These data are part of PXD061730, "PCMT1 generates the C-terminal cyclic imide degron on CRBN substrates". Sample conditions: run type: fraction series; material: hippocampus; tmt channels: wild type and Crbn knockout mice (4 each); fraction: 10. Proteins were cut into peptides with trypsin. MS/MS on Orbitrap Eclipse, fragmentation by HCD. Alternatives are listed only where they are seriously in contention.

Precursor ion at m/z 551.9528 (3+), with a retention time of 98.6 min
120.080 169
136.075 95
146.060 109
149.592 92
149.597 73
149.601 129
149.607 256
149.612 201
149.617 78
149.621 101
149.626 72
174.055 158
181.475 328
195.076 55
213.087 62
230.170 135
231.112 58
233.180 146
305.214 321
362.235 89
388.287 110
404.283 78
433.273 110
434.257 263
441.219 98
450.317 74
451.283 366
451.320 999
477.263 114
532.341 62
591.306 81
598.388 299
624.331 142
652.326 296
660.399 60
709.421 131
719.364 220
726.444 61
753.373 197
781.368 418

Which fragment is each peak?
mz,ion
451.320,y1 +K[TMTpro]
598.388,y2 +F
726.444,y3 +Q
434.257,b1 +[TMTpro]-E
652.326,b2 +W[Dioxidation]
781.368,b3 +E
709.421,y3-NH3
624.331,a2
753.373,a3
120.080,imm. F
305.214,tag ion

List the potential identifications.
[TMTpro]-EW[Dioxidation]EM[Oxidation]QFK[TMTpro] [good]

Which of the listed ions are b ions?
b1, b2 and b3.

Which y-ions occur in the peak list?
y1, y2 and y3.

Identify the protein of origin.
Membrane-associated progesterone receptor component 2 (PGRMC2, O15173, Homo sapiens), residues 185 to 191; it is shared, with other genes numbering 1.

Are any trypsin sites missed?
Count: 0.